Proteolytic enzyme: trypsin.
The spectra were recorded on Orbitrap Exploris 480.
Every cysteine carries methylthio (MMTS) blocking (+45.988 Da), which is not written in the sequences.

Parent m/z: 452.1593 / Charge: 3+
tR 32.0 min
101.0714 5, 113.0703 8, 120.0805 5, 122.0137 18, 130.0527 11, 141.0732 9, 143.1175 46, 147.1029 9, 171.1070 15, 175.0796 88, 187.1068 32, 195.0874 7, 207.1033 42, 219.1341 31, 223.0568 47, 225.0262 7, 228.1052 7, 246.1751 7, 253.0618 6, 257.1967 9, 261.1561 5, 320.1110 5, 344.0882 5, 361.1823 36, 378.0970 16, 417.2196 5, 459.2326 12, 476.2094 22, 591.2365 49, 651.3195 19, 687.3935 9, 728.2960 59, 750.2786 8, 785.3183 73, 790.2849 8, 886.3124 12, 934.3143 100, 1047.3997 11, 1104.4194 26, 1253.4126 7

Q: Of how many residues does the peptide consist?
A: 12 residues long.

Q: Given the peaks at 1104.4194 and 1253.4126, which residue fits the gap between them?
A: They sit 148.9932 apart, and that matches cysteine (C) with methylthio (MMTS) blocking (residue mass 148.9969).

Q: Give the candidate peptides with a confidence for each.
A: TCGLCGHN(deam)DGER (prob. 99%)

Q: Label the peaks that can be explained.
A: 195.0874 (internal GH), 223.0568 (a2+), 320.1110 (internal CGL), 361.1823 (y3+), 476.2094 (y4+), 591.2365 (y5+), 728.2960 (y6+), 785.3183 (y7+), 934.3143 (y8+), 1047.3997 (y9+), 1104.4194 (y10+), 1253.4126 (y11+)

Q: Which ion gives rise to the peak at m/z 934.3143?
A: Peak m/z 934.3143 -> y8+: the last 8 residues (CGHNDGER), charge 1+.